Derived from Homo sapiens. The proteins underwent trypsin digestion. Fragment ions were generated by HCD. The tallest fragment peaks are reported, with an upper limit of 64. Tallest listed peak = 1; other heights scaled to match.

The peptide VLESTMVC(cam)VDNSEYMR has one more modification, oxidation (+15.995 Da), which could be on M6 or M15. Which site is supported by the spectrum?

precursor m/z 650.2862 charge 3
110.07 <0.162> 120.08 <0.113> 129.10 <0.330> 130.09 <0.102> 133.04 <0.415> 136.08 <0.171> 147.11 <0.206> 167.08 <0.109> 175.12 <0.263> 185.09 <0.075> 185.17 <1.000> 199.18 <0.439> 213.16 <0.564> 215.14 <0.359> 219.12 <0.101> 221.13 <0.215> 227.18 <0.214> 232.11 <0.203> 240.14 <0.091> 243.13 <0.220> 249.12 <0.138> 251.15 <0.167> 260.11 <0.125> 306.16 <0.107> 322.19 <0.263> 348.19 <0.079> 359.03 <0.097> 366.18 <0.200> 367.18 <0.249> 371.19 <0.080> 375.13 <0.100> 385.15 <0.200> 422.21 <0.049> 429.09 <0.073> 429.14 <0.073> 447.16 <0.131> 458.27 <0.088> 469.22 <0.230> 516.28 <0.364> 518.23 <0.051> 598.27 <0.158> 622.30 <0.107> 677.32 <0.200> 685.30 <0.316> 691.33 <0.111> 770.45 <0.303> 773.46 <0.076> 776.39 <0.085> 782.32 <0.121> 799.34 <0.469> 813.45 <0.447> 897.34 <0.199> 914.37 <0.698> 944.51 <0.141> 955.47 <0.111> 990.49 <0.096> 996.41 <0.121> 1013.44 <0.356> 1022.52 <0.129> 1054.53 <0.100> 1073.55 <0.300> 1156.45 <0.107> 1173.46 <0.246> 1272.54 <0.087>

The site is M6, that is, VLESTM(ox)VC(cam)VDNSEYMR. ion(s): y6 at 799.34, y7 at 914.37 and y8 at 1013.44 | fits: M6 | does not fit: M15.

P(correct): 0.99
Fragment ions: {"185.17": "a2", "914.37": "y7", "213.16": "b2", "799.34": "y6", "133.04": "C(cam) immonium", "215.14": "internal LE-CO", "1013.44": "y8", "685.30": "y5", "175.12": "y1", "1173.46": "y9", "469.22": "y3", "243.13": "internal LE", "232.11": "internal VC(cam)-CO", "677.32": "b6", "897.34": "y7-NH3", "136.08": "Y immonium", "598.27": "y4", "260.11": "internal VC(cam)", "782.32": "y6-NH3", "996.41": "y8-NH3", "1156.45": "y9-NH3", "306.16": "y2", "375.13": "internal C(cam)VD", "1272.54": "y10", "776.39": "b7"}